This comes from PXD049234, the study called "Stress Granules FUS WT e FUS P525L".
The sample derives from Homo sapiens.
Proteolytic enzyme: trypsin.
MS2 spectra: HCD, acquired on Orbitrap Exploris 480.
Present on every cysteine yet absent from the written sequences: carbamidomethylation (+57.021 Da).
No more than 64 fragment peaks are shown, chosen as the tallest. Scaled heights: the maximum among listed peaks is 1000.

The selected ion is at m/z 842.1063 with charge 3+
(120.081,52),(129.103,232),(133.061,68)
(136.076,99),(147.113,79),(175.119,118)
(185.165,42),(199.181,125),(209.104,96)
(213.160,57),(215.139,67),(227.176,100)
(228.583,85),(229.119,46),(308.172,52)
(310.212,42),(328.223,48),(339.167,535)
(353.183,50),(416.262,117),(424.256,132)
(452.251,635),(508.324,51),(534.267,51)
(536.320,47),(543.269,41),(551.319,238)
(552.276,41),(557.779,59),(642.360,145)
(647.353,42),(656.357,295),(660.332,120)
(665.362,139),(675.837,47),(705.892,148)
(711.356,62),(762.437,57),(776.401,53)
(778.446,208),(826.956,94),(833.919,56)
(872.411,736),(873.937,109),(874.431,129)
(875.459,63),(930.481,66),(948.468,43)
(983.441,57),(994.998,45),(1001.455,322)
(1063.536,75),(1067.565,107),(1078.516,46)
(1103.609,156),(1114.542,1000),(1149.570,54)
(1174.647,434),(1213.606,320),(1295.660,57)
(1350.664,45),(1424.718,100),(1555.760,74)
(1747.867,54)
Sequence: LLTAHELPLDAHVLEPDEDLQR (99%)
Calculated monoisotopic mass: 2523.2969 Da
Precursor error: +0.1 ppm
From protein: Splicing factor Cactin (CACTIN, Q8WUQ7)
Residues: 563-584
Measured neutral mass: 2523.297 Da
Order not fixed by the main ion series: P8-D10, P16-D17, E18-D19, L20-Q21
What each peak is:
(120.081,52) n/a,(129.103,232) n/a,(133.061,68) n/a
(136.076,99) n/a,(147.113,79) n/a,(175.119,118) y1
(185.165,42) int VL-CO,(199.181,125) a2,(209.104,96) int AH
(213.160,57) int VL,(215.139,67) int LT,(227.176,100) b2
(228.583,85) n/a,(229.119,46) int LD,(308.172,52) int AHV
(310.212,42) b3-H2O,(328.223,48) b3,(339.167,535) n/a
(353.183,50) n/a,(416.262,117) y3,(424.256,132) n/a
(452.251,635) n/a,(508.324,51) a5,(534.267,51) int PLDAH
(536.320,47) b5,(543.269,41) n/a,(551.319,238) n/a
(552.276,41) n/a,(557.779,59) y9^2+,(642.360,145) n/a
(647.353,42) b6-H2O,(656.357,295) b12^2+,(660.332,120) y5
(665.362,139) b6,(675.837,47) y11^2+,(705.892,148) b13^2+
(711.356,62) y12^2+,(762.437,57) b14^2+,(776.401,53) n/a
(778.446,208) b7,(826.956,94) b15^2+,(833.919,56) n/a
(872.411,736) y7,(873.937,109) y15^2+,(874.431,129) y15^2+ isotope
(875.459,63) n/a,(930.481,66) y16^2+,(948.468,43) n/a
(983.441,57) y8-H2O,(994.998,45) y17^2+,(1001.455,322) y8
(1063.536,75) y18^2+,(1067.565,107) n/a,(1078.516,46) n/a
(1103.609,156) b10,(1114.542,1000) y9,(1149.570,54) y20^2+
(1174.647,434) b11,(1213.606,320) y10,(1295.660,57) n/a
(1350.664,45) y11,(1424.718,100) n/a,(1555.760,74) n/a
(1747.867,54) n/a